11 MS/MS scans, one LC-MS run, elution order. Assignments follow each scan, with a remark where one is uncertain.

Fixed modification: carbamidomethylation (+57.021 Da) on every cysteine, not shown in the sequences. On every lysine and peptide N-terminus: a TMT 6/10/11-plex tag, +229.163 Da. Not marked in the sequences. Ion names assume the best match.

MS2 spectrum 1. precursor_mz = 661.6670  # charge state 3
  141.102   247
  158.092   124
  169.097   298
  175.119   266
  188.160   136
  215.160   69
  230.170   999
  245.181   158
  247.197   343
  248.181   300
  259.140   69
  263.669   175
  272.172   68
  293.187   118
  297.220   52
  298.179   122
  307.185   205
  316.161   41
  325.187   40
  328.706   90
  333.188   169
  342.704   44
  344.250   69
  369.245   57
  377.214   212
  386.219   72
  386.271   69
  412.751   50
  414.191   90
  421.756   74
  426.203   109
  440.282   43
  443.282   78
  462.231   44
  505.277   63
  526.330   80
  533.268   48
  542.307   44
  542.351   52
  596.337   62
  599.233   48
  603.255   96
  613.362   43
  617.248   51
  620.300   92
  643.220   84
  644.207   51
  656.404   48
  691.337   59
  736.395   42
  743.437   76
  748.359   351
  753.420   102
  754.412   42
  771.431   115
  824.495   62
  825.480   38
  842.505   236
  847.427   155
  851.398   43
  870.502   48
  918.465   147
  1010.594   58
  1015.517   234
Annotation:
158.092  y1-NH3+
175.119  y1+
230.170  intact tag
259.140  y2-NH3+
263.669  b3-H3PO4++
307.185  b4-H3PO4++
316.161  y3-NH3+
325.187  PAVG internal
333.188  y3+
342.704  b5-H3PO4++
386.219  b6-H3PO4++
386.271  b1+
426.203  b6-H2O++
440.282  b2-NH3+
462.231  y4+
526.330  b3-H3PO4+
533.268  y5+
613.362  b4-H3PO4+
620.300  y6+
691.337  y7+
748.359  y8+
771.431  b6-H3PO4+
847.427  y9+
851.398  b6-H2O+
870.502  b7-H3PO4+
918.465  y10+
1015.517  y11+
Assignment: RAS(ph)SASVPAVGASAEGTR
Probability: 0.90
Other contenders: RASS(ph)ASVPAVGASAEGTR (prob. 0.05)
Too few site-determining ions to place the modification firmly.

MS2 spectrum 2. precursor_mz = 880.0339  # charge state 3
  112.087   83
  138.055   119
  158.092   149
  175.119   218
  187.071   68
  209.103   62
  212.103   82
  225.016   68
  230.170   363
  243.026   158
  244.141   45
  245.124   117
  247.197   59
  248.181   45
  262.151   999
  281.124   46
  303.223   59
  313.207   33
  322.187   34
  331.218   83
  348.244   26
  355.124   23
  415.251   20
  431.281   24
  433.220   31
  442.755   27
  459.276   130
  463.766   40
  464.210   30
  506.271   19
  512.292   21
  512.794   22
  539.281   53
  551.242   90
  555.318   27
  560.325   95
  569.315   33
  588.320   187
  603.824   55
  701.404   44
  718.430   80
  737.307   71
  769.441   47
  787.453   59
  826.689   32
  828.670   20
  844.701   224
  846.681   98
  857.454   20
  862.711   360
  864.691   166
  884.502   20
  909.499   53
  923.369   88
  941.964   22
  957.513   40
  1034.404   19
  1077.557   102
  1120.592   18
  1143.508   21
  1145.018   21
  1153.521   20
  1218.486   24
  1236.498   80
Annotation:
112.087  immonium R-NH3
158.092  y1-NH3+
175.119  y1+
187.071  EG internal
212.103  PN internal
230.170  intact tag
244.141  y2-H2O+
245.124  y2-NH3+
262.151  y2+
303.223  a1+
331.218  b1+
431.281  a2+
459.276  b2+
463.766  b6-H3PO4++
464.210  y4+
512.292  b7-H3PO4++
512.794  b7-H3PO4++ M+1
551.242  y5+
560.325  a3+
569.315  b8-H3PO4++
588.320  b3+
701.404  b4+
737.307  y7+
923.369  y9+
1034.404  y10-H2O+
1218.486  y12-H2O+
1236.498  y12+
Assignment: TQEIS(ph)RPNS(ph)PSEGEGESSDSR
Probability: 0.95

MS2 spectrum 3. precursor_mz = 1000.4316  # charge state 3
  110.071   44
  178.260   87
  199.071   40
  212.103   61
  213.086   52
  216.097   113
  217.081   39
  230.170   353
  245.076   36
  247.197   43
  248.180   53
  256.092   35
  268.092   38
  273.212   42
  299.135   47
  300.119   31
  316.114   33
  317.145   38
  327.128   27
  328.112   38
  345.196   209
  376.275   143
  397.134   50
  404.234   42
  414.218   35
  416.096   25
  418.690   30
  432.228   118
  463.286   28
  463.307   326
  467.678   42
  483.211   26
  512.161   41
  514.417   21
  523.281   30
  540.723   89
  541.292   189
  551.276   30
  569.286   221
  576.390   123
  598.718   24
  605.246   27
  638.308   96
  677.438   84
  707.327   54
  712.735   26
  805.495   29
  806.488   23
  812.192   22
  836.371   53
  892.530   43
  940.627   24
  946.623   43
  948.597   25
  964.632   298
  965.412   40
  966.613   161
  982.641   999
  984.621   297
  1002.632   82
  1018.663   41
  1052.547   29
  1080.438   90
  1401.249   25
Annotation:
110.071  immonium H
230.170  intact tag
299.135  SQT-H2O internal
316.114  DEA internal
317.145  SQT internal
345.196  b1+
376.275  y1+
404.234  a2+
414.218  b2-H2O+
432.228  b2+
463.307  y2+
467.678  b6-H3PO4++
541.292  a3+
551.276  b3-H2O+
569.286  b3+
576.390  y3+
638.308  b4-H3PO4+
677.438  y4+
805.495  y5+
892.530  y6+
Assignment: DSHS(ph)S(ph)EEDEASSQTDLSQTISK
Probability: 0.25
Other contenders: DSHS(ph)SEEDEAS(ph)SQTDLSQTISK (prob. 0.15); DSHS(ph)SEEDEASS(ph)QTDLSQTISK (prob. 0.15); DSHS(ph)SEEDEASSQT(ph)DLSQTISK (prob. 0.15); something else (prob. 0.30)
Too few site-determining ions to place the modification firmly.

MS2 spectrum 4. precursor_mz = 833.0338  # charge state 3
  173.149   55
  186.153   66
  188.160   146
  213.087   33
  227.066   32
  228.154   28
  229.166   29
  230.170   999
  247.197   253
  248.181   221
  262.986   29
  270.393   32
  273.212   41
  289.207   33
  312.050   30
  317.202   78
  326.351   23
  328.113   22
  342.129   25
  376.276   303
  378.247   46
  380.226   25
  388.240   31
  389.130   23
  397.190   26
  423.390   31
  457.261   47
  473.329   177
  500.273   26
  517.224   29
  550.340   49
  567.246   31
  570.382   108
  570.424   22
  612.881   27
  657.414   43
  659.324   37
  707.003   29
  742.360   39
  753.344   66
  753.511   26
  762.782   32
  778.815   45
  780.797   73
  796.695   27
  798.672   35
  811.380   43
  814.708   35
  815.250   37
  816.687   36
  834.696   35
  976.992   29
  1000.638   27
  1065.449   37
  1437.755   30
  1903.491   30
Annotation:
230.170  intact tag
289.207  a1+
317.202  b1+
376.276  y1+
388.240  b2+
457.261  b3-H3PO4+
473.329  y2+
570.382  y3+
657.414  y4+
659.324  b5-H3PO4+
Assignment: SAS(ph)SDTSEELNS(ph)QDSPPK
Probability: 0.30
Other contenders: SAS(ph)SDTS(ph)EELNSQDSPPK (prob. 0.15); SAS(ph)SDT(ph)SEELNSQDSPPK (prob. 0.15); SASS(ph)DTSEELNS(ph)QDSPPK (prob. 0.05); something else (prob. 0.35)
Too few site-determining ions to place the modification firmly.

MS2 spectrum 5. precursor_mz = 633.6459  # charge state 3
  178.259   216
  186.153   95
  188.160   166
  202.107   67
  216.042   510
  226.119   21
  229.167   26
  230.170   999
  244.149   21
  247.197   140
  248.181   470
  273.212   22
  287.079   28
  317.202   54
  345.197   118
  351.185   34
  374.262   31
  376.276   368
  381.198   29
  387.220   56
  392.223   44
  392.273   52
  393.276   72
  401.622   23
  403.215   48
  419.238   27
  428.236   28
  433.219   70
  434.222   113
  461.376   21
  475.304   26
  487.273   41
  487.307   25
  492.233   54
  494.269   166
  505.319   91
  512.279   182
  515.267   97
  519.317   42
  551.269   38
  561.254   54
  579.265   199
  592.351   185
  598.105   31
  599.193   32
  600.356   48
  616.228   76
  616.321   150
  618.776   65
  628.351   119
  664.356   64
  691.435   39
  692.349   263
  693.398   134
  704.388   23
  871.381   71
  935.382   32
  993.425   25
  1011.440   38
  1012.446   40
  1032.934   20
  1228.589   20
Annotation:
216.042  immonium Y(ph)
230.170  intact tag
317.202  a1+
345.197  b1+
376.276  y1+
428.236  b2-CH4SO+
487.307  y2-H2O+
492.233  b2+
505.319  y2+
515.267  b3-CH4SO+
551.269  a3+
561.254  b3-H2O+
579.265  b3+
592.351  y3+
628.351  b4-CH4SO+
664.356  a4+
692.349  b4+
693.398  y4+
871.381  b5-CH4SO+
935.382  b5+
Assignment: DM(ox)SLY(ph)ASLTSEK
Probability: 0.65
Other contenders: DM(ox)SLYAS(ph)LTSEK (prob. 0.30)
Too few site-determining ions to place the modification firmly.

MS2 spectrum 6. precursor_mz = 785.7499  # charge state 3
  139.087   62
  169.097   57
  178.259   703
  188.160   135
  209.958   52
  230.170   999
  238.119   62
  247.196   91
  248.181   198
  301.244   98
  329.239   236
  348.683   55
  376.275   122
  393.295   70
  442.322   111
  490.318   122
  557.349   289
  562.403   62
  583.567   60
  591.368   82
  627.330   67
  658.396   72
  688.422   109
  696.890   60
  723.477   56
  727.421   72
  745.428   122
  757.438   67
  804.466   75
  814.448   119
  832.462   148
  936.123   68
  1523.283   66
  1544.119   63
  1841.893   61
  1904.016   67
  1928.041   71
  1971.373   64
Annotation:
230.170  intact tag
301.244  a1+
329.239  b1+
376.275  y1+
442.322  b2+
490.318  y2+
557.349  b3+
591.368  y3+
658.396  b4+
688.422  y4+
727.421  b5-H2O+
745.428  b5+
757.438  y5-H3PO4+
804.466  a6+
814.448  b6-H2O+
832.462  b6+
Assignment: VLDTSSLTQSAPAS(ph)PTNK
Probability: 0.80
Other contenders: something else (prob. 0.20)

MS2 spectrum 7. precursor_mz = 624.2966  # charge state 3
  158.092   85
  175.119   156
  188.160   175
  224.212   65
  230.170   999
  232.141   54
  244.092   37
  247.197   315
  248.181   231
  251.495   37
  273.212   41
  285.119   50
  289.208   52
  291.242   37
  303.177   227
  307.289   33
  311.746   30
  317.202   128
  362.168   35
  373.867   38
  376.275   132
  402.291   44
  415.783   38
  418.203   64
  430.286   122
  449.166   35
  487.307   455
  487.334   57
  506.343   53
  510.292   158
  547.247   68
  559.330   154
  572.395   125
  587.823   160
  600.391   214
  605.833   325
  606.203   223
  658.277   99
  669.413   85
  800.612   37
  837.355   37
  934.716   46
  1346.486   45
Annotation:
158.092  y1-NH3+
175.119  y1+
230.170  intact tag
232.141  y2+
244.092  DAG internal
289.208  a1+
303.177  y3+
317.202  b1+
402.291  a2+
418.203  y4+
430.286  b2+
487.307  b3+
547.247  y5+
572.395  a4+
600.391  b4+
658.277  y6-NH3+
669.413  b5-H2O+
Assignment: SLGLSLS(ph)GGDQEDAGR
Probability: 0.50
Other contenders: SLGLS(ph)LSGGDQEDAGR (prob. 0.50)
Too few site-determining ions to place the modification firmly.

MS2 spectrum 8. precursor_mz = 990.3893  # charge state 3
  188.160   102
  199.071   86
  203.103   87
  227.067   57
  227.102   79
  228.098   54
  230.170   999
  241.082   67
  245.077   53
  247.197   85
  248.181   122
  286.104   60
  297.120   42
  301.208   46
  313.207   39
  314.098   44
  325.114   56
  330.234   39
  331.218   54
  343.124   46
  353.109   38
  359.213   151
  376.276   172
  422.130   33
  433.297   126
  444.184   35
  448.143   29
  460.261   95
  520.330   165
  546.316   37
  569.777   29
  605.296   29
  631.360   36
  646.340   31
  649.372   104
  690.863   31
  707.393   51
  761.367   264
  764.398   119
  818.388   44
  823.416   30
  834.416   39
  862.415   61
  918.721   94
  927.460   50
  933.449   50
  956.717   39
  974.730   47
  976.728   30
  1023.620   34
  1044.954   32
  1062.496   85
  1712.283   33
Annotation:
230.170  intact tag
331.218  a1+
359.213  b1+
376.276  y1+
433.297  y2+
460.261  b2+
520.330  y3+
631.360  y4-H2O+
646.340  b3+
649.372  y4+
761.367  b4+
764.398  y5+
834.416  a5+
862.415  b5+
927.460  y6+
933.449  b6+
1062.496  b7+
Assignment: ETWDTAEEDS(ph)GTDS(ph)EYDESGK
Probability: 0.40
Other contenders: ETWDTAEEDS(ph)GT(ph)DSEYDESGK (prob. 0.30); ETWDTAEEDSGT(ph)DS(ph)EYDESGK (prob. 0.25)
Too few site-determining ions to place the modification firmly.

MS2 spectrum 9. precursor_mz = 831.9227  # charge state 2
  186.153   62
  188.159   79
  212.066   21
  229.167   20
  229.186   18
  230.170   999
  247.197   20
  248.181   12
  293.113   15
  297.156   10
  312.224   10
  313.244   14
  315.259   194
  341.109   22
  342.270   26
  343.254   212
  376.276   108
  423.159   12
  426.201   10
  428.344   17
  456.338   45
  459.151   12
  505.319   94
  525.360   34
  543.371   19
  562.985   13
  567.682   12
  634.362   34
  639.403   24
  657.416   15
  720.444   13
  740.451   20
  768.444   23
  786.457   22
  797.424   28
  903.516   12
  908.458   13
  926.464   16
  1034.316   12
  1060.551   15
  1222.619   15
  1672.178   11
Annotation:
230.170  intact tag
315.259  a1+
343.254  b1+
376.276  y1+
428.344  a2+
456.338  b2+
505.319  y2+
525.360  b3-H3PO4+
634.362  y3+
639.403  b4-H3PO4+
768.444  b5-H3PO4+
797.424  y4+
908.458  y5-H2O+
926.464  y5+
1060.551  b7-H3PO4+
1222.619  y8-H3PO4+
Assignment: ILS(ph)NEYEEK
Probability: 0.99

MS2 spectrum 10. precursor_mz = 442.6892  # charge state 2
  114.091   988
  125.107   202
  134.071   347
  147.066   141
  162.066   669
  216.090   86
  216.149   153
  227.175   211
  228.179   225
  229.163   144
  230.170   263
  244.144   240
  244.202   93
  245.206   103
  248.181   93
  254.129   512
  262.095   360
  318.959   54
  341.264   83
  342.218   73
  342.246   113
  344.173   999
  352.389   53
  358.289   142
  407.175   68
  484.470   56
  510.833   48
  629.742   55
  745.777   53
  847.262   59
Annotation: -
Assignment: no reliable match

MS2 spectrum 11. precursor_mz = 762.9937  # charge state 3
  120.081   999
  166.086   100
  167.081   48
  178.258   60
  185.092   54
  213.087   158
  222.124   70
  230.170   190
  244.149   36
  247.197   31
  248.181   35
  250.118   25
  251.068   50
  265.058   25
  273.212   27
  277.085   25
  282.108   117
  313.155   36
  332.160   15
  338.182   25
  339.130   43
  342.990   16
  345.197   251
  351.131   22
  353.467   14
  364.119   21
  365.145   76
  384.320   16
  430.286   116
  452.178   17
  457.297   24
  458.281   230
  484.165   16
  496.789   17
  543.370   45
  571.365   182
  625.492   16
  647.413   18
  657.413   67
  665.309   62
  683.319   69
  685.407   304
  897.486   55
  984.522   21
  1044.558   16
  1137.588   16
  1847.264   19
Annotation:
120.081  immonium F
166.086  y1+
185.092  PD-CO internal
213.087  PD internal
230.170  intact tag
265.058  S(ph)P internal
277.085  M(ox)E internal
313.155  y2+
345.197  b1+
364.119  SM(ox)E internal
430.286  a2+
458.281  b2+
543.370  a3+
571.365  b3+
657.413  a4+
685.407  b4+
897.486  b6+
984.522  b7+
Assignment: DILNPDSSM(ox)ETS(ph)PDFFF
Probability: 0.50
Other contenders: DILNPDSS(ph)M(ox)ETSPDFFF (prob. 0.40); DILNPDSSM(ox)ET(ph)SPDFFF (prob. 0.05)
Too few site-determining ions to place the modification firmly.

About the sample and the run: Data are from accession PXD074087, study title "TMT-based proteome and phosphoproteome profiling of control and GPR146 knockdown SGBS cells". Derived from Homo sapiens. Conditions of this sample: strain: SGBS; material: preadipocyte cells; extract: TiO2-enriched phosphopeptides; multiplexed conditions: control and GPR146 knockdown, 3 replicates each. The proteins underwent trypsin digestion. Tandem mass spectra were obtained on Orbitrap Fusion Lumos by means of HCD fragmentation.